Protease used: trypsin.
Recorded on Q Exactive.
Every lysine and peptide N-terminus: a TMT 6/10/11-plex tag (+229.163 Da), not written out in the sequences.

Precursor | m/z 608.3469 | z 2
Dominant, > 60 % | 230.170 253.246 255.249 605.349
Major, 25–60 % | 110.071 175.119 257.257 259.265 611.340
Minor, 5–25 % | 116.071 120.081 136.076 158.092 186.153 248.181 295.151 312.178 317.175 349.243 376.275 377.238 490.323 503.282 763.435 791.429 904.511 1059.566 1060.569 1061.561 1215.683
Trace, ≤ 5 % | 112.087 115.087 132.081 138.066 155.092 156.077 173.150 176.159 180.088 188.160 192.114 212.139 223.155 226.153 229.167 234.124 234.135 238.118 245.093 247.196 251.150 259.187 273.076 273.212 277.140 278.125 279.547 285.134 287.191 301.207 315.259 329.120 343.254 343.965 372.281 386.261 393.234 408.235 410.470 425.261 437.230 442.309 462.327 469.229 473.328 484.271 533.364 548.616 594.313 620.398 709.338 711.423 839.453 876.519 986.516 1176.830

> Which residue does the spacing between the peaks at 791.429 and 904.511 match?
The observed gap, 113.082, agrees with the residue mass of leucine or isoleucine (L/I), 113.084.

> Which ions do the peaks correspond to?
110.071 is immonium H, 112.087 is immonium R-NH3, 120.081 is immonium F, 158.092 is y1-NH3, 175.119 is y1, 230.170 is cleaved tag, 295.151 is y2-NH3, 312.178 is y2, 349.243 is a1, 377.238 is b1, 408.235 is y3-NH3, 425.261 is y3, 437.230 is WLH internal, 462.327 is a2, 490.323 is b2, 594.313 is y4-NH3, 605.349 is b3, 611.340 is y4, 709.338 is y5-NH3, 763.435 is a4, 791.429 is b4, 839.453 is y6, 876.519 is a5, 904.511 is b5, 1215.683 is precursor

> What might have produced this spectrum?
FIDWLHR (99%)

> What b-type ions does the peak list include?
b1, b2, b3, b4 and b5.